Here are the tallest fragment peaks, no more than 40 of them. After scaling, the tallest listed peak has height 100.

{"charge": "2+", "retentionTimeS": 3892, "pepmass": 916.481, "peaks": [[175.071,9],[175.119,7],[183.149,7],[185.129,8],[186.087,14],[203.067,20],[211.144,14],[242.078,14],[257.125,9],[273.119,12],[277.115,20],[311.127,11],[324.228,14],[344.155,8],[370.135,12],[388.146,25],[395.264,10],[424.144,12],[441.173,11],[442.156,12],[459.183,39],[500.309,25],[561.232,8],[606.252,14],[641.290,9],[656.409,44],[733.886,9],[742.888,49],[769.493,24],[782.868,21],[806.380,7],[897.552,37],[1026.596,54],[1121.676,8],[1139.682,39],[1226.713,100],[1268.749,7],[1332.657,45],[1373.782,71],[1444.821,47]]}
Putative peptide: DSGQAFSLEQLRPLLAS
Assignment confidence: firm, 99%
Matched intensity: 82%; Bonds covered: 10 of 16; Protein: E3 ubiquitin-protein ligase RNF31 (RNF31, Q96EP0); Position in protein: 24-40; Protein's organism: Homo sapiens; Precursor neutral mass: 1830.947 Da; Termini: one end was not made by the enzyme
Peak annotations:
175.07	a_2
183.15	int PL-CO
185.13	int LA
186.09	int GQ
203.07	b_2
211.14	int PL
242.08	b_3-H2O
257.13	int GQA
273.12	int SGQ
324.23	int PLL
344.16	int SGQA
370.14	b_4-H2O
388.15	b_4
395.26	int PLLA
441.17	b_5-H2O
442.16	b_5-NH3
459.18	b_5
500.31	y_5
606.25	b_6
656.41	y_6
769.49	y_7
897.55	y_8
1026.60	y_9
1121.68	y_10-H2O
1139.68	y_10
1226.71	y_11
1332.66	b_12
1373.78	y_12
1444.82	y_13

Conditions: This one is from Homo sapiens. Recorded for this sample: strain: HEK293T; material: cells; extract: GST-linear TUBE pulldown, in-gel tryptic digest. The protease used was trypsin. Measured on Q Exactive (HCD).